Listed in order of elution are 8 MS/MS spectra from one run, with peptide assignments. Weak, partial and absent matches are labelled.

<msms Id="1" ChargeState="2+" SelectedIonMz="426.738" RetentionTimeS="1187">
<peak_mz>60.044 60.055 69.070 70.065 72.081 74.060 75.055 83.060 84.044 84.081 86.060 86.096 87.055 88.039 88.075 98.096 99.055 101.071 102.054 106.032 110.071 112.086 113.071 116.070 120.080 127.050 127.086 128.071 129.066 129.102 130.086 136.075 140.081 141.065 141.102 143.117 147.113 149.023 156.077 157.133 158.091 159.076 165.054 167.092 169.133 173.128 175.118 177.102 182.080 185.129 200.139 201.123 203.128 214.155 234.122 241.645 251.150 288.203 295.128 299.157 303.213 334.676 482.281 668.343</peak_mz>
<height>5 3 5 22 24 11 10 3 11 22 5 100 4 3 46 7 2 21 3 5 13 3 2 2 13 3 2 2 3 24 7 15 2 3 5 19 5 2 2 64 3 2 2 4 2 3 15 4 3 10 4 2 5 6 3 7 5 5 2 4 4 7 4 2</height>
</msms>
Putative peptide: AIADH(cam)IR (likely)
Neutral mass: 851.461 Da
Matched peaks: 86.096 (imm L/I) | 88.039 (imm D) | 110.071 (imm H) | 112.086 (imm R-NH3) | 157.133 (a(2)+) | 158.091 (y(1)-NH3+) | 175.118 (y(1)+) | 185.129 (b(2)+) | 288.203 (y(2)+) | 299.157 (y(4)++) | 334.676 (y(5)++) | 482.281 (y(3)+) | 668.343 (y(5)+)

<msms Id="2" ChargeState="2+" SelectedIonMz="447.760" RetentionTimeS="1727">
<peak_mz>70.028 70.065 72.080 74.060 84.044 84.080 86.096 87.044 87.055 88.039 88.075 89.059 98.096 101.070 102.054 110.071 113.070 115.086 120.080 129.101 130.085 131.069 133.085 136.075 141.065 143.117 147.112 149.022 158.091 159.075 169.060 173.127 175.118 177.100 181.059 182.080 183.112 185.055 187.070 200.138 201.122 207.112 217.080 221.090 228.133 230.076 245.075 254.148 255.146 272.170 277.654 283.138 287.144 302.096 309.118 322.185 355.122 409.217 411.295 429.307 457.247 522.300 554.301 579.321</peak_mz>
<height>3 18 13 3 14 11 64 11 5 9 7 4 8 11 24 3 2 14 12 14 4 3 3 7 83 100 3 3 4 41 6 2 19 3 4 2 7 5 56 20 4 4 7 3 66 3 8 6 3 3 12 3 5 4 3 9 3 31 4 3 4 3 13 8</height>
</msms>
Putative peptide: (cam)-LGLPGQPR (possible)
Neutral mass: 893.505 Da
Matched peaks: 70.065 (imm P) | 84.044 (imm Q-NH3) | 86.096 (imm L/I) | 101.070 (imm Q) | 143.117 (a(1)+) | 158.091 (y(1)-NH3+) | 175.118 (y(1)+) | 200.138 (a(2)+) | 228.133 (b(2)+) | 255.146 (y(2)-NH3+) | 272.170 (y(2)+) | 277.654 (y(5)++) | 283.138 (int(PGQ)) | 457.247 (y(4)+) | 554.301 (y(5)+)

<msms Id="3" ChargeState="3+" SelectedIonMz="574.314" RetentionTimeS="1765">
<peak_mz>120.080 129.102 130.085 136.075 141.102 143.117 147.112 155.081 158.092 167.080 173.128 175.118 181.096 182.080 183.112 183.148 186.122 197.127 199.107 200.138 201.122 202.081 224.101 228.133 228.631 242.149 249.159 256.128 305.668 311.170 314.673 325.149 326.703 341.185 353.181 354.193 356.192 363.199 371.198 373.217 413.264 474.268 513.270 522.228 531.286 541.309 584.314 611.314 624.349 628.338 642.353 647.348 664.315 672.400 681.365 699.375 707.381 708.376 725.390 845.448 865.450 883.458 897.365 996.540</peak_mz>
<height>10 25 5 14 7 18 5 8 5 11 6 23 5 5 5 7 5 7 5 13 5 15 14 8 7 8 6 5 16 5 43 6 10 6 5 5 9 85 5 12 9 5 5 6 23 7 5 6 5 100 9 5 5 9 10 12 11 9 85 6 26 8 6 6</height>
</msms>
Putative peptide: (cam)-KGQGLTGPSLPPGTPTR (unlikely)
Neutral mass: 1719.920 Da
Matched peaks: 155.081 (int(GP)) | 158.092 (y(1)-NH3+) | 173.128 (int(SL-CO)) | 175.118 (y(1)+) | 181.096 (int(TP-H2O)) | 183.112 (int(SL-H2O)) | 186.122 (b(1)+) | 199.107 (int(TP)) | 201.122 (int(SL)) | 228.631 (y(4)-H2O++) | 256.128 (int(TGP)) | 305.668 (y(6)-H2O++) | 314.673 (y(6)++) | 341.185 (b(7)-H2O++) | 353.181 (int(PPGT)) | 354.193 (y(7)-H2O++) | 356.192 (y(3)-NH3+) | 363.199 (y(7)++) | 371.198 (b(3)+) | 373.217 (y(3)+) | 474.268 (y(4)+) | 513.270 (y(5)-H2O+) | 531.286 (y(5)+) | 541.309 (b(5)+) | 611.314 (y(6)-NH3+) | 628.338 (y(6)+) | 642.353 (b(6)+) | 681.365 (b(7)-H2O+) | 699.375 (b(7)+) | 707.381 (y(7)-H2O+) | 725.390 (y(7)+) | 865.450 (b(9)-H2O+) | 883.458 (b(9)+) | 996.540 (b(10)+)

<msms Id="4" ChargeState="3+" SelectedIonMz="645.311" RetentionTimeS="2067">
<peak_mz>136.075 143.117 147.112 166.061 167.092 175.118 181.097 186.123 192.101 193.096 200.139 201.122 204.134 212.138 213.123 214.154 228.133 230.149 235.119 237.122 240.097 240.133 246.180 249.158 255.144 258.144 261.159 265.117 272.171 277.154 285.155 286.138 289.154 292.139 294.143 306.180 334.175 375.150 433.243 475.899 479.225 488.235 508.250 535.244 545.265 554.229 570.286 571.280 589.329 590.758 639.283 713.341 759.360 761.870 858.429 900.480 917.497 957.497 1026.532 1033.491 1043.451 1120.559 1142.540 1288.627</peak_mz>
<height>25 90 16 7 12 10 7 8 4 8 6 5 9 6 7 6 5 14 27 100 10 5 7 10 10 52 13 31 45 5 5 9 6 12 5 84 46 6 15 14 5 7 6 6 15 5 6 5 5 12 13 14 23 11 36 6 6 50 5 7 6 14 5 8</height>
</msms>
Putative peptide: TYFPHFDVSH(cam)GSAQVKG (likely)
Neutral mass: 1932.911 Da
Matched peaks: 136.075 (imm Y) | 186.123 (y(2)-H2O+) | 204.134 (y(2)+) | 237.122 (a(2)+) | 265.117 (b(2)+) | 508.250 (y(14)+++) | 571.280 (y(11)++) | 589.329 (y(6)+) | 713.341 (y(13)++) | 761.870 (y(14)++) | 1026.532 (y(10)+) | 1288.627 (y(12)+)

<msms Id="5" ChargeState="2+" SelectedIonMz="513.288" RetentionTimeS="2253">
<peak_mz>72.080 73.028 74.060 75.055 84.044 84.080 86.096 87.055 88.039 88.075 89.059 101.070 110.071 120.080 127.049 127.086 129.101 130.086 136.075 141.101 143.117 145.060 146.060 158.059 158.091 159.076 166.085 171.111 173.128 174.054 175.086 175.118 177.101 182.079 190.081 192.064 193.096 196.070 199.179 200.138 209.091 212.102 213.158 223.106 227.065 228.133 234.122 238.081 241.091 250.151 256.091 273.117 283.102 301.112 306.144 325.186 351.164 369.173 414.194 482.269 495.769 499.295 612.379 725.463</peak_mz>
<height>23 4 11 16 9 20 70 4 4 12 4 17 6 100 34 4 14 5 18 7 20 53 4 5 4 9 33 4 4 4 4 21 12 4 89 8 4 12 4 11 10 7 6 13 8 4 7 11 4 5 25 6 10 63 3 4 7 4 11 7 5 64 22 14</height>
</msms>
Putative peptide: (cam)-DQLLPNLR (possible)
Neutral mass: 1024.561 Da
Matched peaks: 84.044 (imm Q-NH3) | 86.096 (imm L/I) | 87.055 (imm N) | 88.039 (imm D) | 101.070 (imm Q) | 145.060 (a(1)+) | 158.091 (y(1)-NH3+) | 175.118 (y(1)+) | 250.151 (y(4)++) | 273.117 (a(2)+) | 283.102 (b(2)-H2O+) | 301.112 (b(2)+) | 325.186 (int(LPN)) | 414.194 (b(3)+) | 482.269 (y(4)-NH3+) | 499.295 (y(4)+) | 612.379 (y(5)+) | 725.463 (y(6)+)

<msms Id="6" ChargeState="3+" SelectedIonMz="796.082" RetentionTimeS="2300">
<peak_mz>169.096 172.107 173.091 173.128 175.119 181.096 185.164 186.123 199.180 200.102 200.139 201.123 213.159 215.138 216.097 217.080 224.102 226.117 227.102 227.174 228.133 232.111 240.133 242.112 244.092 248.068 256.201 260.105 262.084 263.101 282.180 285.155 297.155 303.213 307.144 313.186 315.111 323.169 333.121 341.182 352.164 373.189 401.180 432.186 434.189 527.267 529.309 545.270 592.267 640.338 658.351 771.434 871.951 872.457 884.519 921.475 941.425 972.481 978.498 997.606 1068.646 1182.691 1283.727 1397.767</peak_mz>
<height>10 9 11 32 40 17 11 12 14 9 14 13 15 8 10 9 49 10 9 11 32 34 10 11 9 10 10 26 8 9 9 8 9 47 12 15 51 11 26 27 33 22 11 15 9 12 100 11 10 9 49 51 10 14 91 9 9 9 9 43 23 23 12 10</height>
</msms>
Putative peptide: ATC(cam)VLVSEENTNAIIIEPEKR (confident)
Molecular formula: C101H172N28O36S; Explained intensity: 66%; Neutral mass: 2385.224 Da
Matched peaks: 173.091 (b(2)+) | 175.119 (y(1)+) | 185.164 (int(VL-CO)) | 199.180 (int(II-CO)) | 213.159 (int(VL)) | 216.097 (int(NT)) | 217.080 (int(SE)) | 227.102 (int(EP)) | 227.174 (int(II)) | 232.111 (int(C(cam)V-CO)) | 244.092 (int(EN)) | 260.105 (int(C(cam)V)) | 262.084 (int(TC(cam))) | 303.213 (y(2)+) | 315.111 (b(3)-H2O+) | 333.121 (b(3)+) | 373.189 (int(C(cam)VL)) | 401.180 (int(NTNA)) | 432.186 (b(4)+) | 527.267 (b(5)-H2O+) | 529.309 (y(4)+) | 545.270 (b(5)+) | 640.338 (y(5)-H2O+) | 658.351 (y(5)+) | 771.434 (y(6)+) | 871.951 (y(15)++) | 872.457 (y(15)++ M+1) | 884.519 (y(7)+) | 921.475 (y(16)++) | 997.606 (y(8)+) | 1068.646 (y(9)+) | 1182.691 (y(10)+) | 1283.727 (y(11)+) | 1397.767 (y(12)+)

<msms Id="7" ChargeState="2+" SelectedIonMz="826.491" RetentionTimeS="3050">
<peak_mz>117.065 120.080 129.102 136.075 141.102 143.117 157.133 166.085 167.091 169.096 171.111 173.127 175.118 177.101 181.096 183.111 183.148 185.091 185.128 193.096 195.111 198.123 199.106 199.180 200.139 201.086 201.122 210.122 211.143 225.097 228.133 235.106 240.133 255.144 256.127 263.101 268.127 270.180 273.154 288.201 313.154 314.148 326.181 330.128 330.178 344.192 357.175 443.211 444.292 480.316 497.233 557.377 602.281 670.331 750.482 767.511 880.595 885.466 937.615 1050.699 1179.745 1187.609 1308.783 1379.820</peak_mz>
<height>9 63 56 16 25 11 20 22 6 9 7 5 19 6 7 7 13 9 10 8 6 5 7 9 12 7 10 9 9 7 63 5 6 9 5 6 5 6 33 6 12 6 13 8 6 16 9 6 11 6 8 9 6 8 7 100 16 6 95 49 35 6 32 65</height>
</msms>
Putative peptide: (cam)-SKAEELGLPILGVLR (likely)
Neutral mass: 1650.967 Da
Matched peaks: 117.065 (a(1)+) | 143.117 (int(LG-CO)) | 171.111 (int(LG)) | 175.118 (y(1)+) | 183.148 (int(LP-CO)) | 200.139 (int(KA)) | 201.086 (int(AE)) | 211.143 (int(LP)) | 255.144 (b(2)-H2O+) | 256.127 (b(2)-NH3+) | 270.180 (int(LGV)) | 273.154 (b(2)+) | 288.201 (y(2)+) | 326.181 (b(3)-H2O+) | 330.128 (int(AEE)) | 344.192 (b(3)+) | 443.211 (int(AEEL)) | 444.292 (y(4)+) | 480.316 (int(PILGV)) | 557.377 (y(5)+) | 602.281 (b(5)+) | 750.482 (y(7)-NH3+) | 767.511 (y(7)+) | 880.595 (y(8)+) | 885.466 (b(8)+) | 937.615 (y(9)+) | 1050.699 (y(10)+) | 1179.745 (y(11)+) | 1308.783 (y(12)+) | 1379.820 (y(13)+)

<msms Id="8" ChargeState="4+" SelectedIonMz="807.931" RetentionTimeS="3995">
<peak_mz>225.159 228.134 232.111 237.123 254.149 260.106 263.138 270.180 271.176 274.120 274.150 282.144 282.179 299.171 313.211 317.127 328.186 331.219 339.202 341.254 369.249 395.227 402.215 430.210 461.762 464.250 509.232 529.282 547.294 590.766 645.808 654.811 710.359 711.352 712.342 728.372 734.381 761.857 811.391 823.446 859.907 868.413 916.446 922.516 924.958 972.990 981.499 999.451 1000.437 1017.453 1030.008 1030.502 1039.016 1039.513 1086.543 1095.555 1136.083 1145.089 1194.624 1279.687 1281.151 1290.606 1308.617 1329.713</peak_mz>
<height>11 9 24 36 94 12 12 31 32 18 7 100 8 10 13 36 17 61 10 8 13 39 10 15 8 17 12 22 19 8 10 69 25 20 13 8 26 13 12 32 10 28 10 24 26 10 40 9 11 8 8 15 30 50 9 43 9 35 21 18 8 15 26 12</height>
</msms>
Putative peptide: (cam)-QILC(cam)VGLVVLDIINVVDKYPEEDTDRR (possible)
Neutral mass: 3227.695 Da
Matched peaks: 228.134 (int(IN)) | 232.111 (int(C(cam)V-CO)) | 260.106 (int(C(cam)V)) | 270.180 (int(VGL)) | 271.176 (a(2)+) | 274.120 (int(LC(cam))) | 274.150 (y(4)++) | 282.144 (b(2)-NH3+) | 299.171 (b(2)+) | 313.211 (y(2)-H2O+) | 317.127 (int(C(cam)VG)) | 328.186 (int(VLD)) | 331.219 (y(2)+) | 369.249 (int(VGLV)) | 395.227 (b(3)-NH3+) | 430.210 (int(LC(cam)VG)) | 509.232 (y(8)++) | 529.282 (y(4)-H2O+) | 547.294 (y(4)+) | 590.766 (y(9)++) | 645.808 (y(10)-H2O++) | 654.811 (y(10)++) | 710.359 (b(6)-H2O+) | 711.352 (b(6)-NH3+) | 728.372 (b(6)+) | 761.857 (y(12)++) | 811.391 (y(13)++) | 823.446 (b(7)-H2O+) | 859.907 (y(14)-NH3++) | 868.413 (y(14)++) | 916.446 (y(15)-NH3++) | 922.516 (b(8)-H2O+) | 924.958 (y(15)++) | 972.990 (y(16)-NH3++) | 981.499 (y(16)++) | 999.451 (y(8)-H2O+) | 1000.437 (y(8)-NH3+) | 1017.453 (y(8)+) | 1030.008 (y(17)-H2O++) | 1030.502 (y(17)-NH3++) | 1039.016 (y(17)++) | 1039.513 (y(17)++ M+1) | 1086.543 (y(18)-H2O++) | 1095.555 (y(18)++) | 1136.083 (y(19)-H2O++) | 1145.089 (y(19)++) | 1194.624 (y(20)++) | 1290.606 (y(10)-H2O+) | 1308.617 (y(10)+)

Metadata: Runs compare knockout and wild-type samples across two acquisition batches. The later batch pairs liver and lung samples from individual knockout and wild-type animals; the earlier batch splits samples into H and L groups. Conditions of this sample: genotype: wild type. For digestion, trypsin was used. Fragmentation mode: HCD.